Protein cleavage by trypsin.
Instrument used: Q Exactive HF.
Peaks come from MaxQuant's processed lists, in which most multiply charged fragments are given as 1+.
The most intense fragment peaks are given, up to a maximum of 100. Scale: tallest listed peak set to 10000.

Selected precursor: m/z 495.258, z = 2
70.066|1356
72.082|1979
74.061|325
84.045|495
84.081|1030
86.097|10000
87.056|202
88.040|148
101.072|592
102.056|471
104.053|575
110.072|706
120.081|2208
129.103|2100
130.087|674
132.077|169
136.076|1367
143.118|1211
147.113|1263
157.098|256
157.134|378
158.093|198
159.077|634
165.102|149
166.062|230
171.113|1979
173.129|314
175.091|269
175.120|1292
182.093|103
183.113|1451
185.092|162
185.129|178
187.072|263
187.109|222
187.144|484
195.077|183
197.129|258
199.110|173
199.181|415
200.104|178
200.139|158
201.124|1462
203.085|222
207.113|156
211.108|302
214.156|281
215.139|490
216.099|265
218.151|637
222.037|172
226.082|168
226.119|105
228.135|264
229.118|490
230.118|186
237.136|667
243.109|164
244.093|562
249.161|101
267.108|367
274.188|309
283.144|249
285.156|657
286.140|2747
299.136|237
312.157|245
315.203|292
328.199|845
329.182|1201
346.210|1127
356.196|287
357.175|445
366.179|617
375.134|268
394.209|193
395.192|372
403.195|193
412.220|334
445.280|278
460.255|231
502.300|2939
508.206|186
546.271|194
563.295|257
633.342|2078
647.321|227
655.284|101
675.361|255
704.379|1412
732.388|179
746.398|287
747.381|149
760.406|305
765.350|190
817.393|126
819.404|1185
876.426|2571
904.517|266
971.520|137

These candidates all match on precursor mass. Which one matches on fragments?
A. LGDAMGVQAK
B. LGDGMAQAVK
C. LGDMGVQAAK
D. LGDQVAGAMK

Result: A, LGDAMGVQAK. In terms of matched b and y ions, the counts are 12 for A, 7 for B, 7 for C and 6 for D.

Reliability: almost certain
Ions assigned: y1 (147.113); y2 (218.151); y3 (346.210); y4 (445.280); y5 (502.300); y6 (633.342); y7 (704.379); y8 (819.404); y9 (876.426); b2 (171.113); b3 (286.140); b4 (357.175); y1-H2O (129.103); y1-NH3 (130.087); y2-H2O (200.139); y2-NH3 (201.124); y3-H2O (328.199); y3-NH3 (329.182); a2 (143.118); internal GV (157.098); internal DA-CO (159.077); internal AM-CO (175.091); internal DA (187.072); internal QA (200.104); internal AM (203.085); internal VQ (228.135); internal GDA (244.093); internal GVQ (285.156); internal GVQA (356.196); internal GDAM (375.134); imm. V (72.082); imm. Q-NH3 (84.045); imm. K-NH3 (84.081); imm. L/I (86.097); imm. D (88.040); imm. Q (101.072); imm. M (104.053)